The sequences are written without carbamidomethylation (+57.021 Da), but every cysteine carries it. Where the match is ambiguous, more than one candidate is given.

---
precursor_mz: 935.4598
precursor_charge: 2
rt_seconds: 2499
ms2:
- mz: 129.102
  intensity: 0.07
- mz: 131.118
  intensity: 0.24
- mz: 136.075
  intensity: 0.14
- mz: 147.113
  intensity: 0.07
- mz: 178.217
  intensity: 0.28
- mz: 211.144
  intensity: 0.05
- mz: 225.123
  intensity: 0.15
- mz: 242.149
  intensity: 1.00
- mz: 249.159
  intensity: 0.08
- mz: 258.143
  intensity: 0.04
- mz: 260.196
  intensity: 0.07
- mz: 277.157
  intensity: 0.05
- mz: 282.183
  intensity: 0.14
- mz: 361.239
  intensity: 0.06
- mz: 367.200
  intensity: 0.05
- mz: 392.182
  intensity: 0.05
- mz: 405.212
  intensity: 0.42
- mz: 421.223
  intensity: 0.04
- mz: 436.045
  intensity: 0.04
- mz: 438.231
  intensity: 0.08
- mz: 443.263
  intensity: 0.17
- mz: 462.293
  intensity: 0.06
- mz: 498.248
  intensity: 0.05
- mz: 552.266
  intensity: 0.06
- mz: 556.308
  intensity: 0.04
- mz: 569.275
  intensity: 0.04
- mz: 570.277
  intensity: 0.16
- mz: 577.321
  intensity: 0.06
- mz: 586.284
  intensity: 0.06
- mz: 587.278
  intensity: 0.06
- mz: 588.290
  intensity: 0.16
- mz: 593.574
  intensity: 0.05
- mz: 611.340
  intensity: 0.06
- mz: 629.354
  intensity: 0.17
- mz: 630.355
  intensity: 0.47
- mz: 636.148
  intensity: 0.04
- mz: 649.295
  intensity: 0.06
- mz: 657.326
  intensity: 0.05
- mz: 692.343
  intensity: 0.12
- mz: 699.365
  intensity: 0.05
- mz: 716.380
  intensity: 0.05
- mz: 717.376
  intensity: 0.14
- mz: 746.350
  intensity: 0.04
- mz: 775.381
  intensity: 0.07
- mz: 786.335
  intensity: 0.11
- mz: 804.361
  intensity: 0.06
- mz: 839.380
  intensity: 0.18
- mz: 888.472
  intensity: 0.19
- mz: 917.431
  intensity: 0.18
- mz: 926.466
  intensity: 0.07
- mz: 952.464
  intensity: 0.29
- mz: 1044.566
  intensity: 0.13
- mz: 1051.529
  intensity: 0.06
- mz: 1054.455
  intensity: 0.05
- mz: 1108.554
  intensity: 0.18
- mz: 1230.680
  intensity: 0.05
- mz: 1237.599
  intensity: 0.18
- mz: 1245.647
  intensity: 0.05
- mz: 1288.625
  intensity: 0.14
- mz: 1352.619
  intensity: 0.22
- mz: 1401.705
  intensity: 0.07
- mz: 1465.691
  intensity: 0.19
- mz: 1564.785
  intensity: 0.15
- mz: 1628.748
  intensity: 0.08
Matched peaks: 129.102 -> y1-H2O, 136.075 -> imm Y, 147.113 -> y1, 225.123 -> b2-NH3, 242.149 -> b2, 249.159 -> internal YL-CO, 260.196 -> y2, 277.157 -> internal YL, 361.239 -> y3, 392.182 -> internal YLD, 405.212 -> b3, 462.293 -> y4, 577.321 -> y5, 692.343 -> y6, 775.381 -> y7-CH4SO, 839.380 -> y7, 888.472 -> y8-CH4SO, 926.466 -> p-H2O^2+, 952.464 -> y8, 1044.566 -> y10-CH4SO, 1051.529 -> y9, 1108.554 -> y10, 1237.599 -> y11, 1288.625 -> y12-CH4SO, 1352.619 -> y12, 1401.705 -> y13-CH4SO, 1465.691 -> y13, 1564.785 -> y14-CH4SO, 1628.748 -> y14
Best hit: LQYLDEGVLM[Oxidation]DDTTLK (very high, 99%)
Modifications: oxidation on M10 | Calculated mass: 1868.9077 Da | Error: -1.4 ppm | Bonds covered: 14 of 15 | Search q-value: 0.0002 | Precursor neutral mass: 1868.905 Da

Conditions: Recorded for this sample: run type: standard; material: synthetic tryptic peptide pool. The instrument in this experiment was Orbitrap Fusion ETD; ions were fragmented by HCD. Origin: chemical peptide synthesis.